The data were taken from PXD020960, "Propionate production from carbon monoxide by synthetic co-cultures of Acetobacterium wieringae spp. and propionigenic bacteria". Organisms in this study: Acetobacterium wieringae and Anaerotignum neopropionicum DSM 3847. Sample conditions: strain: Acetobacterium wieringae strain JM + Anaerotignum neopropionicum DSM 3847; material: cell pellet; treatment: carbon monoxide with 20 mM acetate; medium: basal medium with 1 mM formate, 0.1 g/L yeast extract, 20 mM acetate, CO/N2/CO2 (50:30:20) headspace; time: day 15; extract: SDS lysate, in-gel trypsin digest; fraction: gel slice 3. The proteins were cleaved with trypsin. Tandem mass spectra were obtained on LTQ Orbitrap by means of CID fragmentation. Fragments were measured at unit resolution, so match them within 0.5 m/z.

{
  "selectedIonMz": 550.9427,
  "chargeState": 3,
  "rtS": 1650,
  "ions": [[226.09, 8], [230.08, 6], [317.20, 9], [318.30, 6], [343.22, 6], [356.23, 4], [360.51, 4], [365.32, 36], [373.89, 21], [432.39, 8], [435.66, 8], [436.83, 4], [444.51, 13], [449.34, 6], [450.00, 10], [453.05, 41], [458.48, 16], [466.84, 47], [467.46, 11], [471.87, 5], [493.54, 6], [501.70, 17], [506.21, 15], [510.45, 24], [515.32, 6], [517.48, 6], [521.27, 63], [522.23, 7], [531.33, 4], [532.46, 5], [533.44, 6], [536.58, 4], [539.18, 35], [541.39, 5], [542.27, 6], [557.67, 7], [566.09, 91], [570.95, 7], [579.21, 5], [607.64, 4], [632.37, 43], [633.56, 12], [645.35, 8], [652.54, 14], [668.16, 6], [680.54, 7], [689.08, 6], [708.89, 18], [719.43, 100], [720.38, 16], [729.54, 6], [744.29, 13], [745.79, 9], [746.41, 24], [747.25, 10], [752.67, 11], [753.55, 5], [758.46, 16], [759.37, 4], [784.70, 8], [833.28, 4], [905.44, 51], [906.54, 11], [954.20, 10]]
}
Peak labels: 317.20 [y3 +AVK] | 432.39 [y4 +D] | 632.37 [y6 +SL] | 719.43 [y7 +S] | 905.44 [y8 +W] | 453.05 [y8^2] | 517.48 [y9^2 +Q] | 566.09 [y10^2 +P] | 680.54 [y12^2 +ND] | 521.27 [b4] | 746.41 [b6 +PQ] | 373.89 [b6^2] | 466.84 [b7^2 +W] | 510.45 [b8^2 +S] | 501.70 [b8-NH3^2 or b8-H2O^2] | 522.23 [b4 isotope] | 633.56 [y6 isotope] | 720.38 [y7 isotope] | 747.25 [b6 isotope] | 906.54 [y8 isotope]
Proposed peptide: YKNDPQWSSLDAVK
Match confidence: firm, 99%
Formula: C74H111N19O24
Calculated monoisotopic mass: 1649.8049 Da
Precursor error: +0.8 ppm
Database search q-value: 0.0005
Protein match: Fe(3+)-citrate-binding protein YfmC (yfmC_2, A0A136WB60)
Residues: 285-298
Taxon: Anaerotignum neopropionicum
Measured neutral mass: 1649.806 Da
Order taken from the database: Y1-K2, N3-D4, S9-L10, A12-K14